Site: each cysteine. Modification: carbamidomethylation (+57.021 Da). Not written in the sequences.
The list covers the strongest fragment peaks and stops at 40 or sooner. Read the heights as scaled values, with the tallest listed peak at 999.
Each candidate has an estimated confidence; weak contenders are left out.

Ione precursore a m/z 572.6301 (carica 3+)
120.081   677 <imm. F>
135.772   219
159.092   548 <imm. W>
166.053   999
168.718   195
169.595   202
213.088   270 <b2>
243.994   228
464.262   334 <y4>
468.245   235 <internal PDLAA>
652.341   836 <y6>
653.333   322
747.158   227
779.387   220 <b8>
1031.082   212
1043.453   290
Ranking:
- DPVPDLAAWVTSFAAR [high, 90%]
Modified residues: none
Molecular formula: C79H118N20O23
Calculated monoisotopic mass: 1714.8679 Da
Intensity explained: 52%
Backbone bonds with an ion: 4 of 15
Source protein: Alpha-N-acetylglucosaminidase (NAGLU, P54802)
Location: 466-481
Precursor neutral mass: 1714.868 Da

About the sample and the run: The sample was obtained from Homo sapiens. Recorded for this sample: material: urine; method: Orbitrap Exploris 480, FAIMS 3 compensation voltages, 180 min gradient. The peptides come from proteins digested with trypsin. Fragmentation | HCD.